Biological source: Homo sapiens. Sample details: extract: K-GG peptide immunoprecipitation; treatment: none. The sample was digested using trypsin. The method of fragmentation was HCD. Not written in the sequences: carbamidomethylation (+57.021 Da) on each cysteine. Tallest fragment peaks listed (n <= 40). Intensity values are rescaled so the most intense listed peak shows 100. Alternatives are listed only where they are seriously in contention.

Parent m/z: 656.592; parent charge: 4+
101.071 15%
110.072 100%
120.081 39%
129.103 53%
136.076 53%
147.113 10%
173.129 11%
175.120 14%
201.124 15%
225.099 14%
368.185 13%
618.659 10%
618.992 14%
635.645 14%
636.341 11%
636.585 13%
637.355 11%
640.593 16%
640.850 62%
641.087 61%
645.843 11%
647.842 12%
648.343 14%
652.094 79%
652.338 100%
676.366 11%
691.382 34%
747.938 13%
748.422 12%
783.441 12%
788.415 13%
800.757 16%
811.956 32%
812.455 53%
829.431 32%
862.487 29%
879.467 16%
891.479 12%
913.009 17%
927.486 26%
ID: HSNNKAM(ox)TTGAIAAMLSTILYSRR (prob. 90%)
Chemical formula: C110H187N35O35S2
Monoisotopic mass: 2622.3370 Da
Matched intensity: 57%
Bonds covered: 9 of 23
From protein: Proteasome subunit beta type-1 (PSMB1, P20618)
Protein positions: 105-128
Protein's organism: Homo sapiens
Fragment assignments: 652.338 [precursor-NH3^4+] | 110.072 [Imm-H] | 652.094 [precursor-H2O^4+] | 812.455 [y15^2+ M+1] | 136.076 [Imm-Y] | 691.382 [y12^2+] | 811.956 [y15^2+] | 829.431 [y23^3+] | 862.487 [y16^2+] | 913.009 [y17^2+] | 640.593 [precursor-CH4SO^4+] | 201.124 [internal LS] | 225.099 [b2] | 175.120 [y1] | 747.938 [y13^2+] | 783.441 [y14^2+] | 173.129 [internal LS-CO]